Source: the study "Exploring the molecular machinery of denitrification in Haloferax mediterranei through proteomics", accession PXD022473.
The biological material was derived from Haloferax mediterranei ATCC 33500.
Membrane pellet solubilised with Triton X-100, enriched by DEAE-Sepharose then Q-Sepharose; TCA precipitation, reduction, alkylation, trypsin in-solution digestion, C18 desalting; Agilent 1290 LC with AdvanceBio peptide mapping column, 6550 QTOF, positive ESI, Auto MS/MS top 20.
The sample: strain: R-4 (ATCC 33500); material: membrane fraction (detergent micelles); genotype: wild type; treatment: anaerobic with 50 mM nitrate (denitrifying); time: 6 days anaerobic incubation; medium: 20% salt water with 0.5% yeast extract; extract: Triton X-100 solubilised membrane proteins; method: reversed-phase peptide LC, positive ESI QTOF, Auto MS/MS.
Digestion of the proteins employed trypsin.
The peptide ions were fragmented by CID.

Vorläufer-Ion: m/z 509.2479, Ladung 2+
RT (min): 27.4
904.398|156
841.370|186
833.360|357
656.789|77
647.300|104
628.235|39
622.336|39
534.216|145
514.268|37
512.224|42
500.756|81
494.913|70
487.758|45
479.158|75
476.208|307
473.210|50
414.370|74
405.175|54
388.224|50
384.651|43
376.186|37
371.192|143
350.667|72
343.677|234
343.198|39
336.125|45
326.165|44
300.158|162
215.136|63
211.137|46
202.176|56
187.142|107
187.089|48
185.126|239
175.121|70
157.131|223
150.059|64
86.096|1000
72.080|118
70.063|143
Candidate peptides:
1. IADALEDRD	firm
Modified residues: none
Monoisotopic mass: 1016.4775 Da
Cleavages seen: 6 of 8
From protein: Glycine-rich protein (HFX_1182, I3R3T5)
Position in protein: 130-138
Protein's organism: Haloferax mediterranei
Precursor neutral mass: 1016.481 Da
Residues whose order the peaks leave open: D7-D9
Fragment annotation: 86.096 [immonium L/I], 157.131 [a2], 185.126 [b2], 300.158 [b3], 343.198 [a4], 350.667 [y6-H2O(2+)], 371.192 [b4], 405.175 [y3], 534.216 [y4], 647.300 [y5], 833.360 [y7], 904.398 [y8]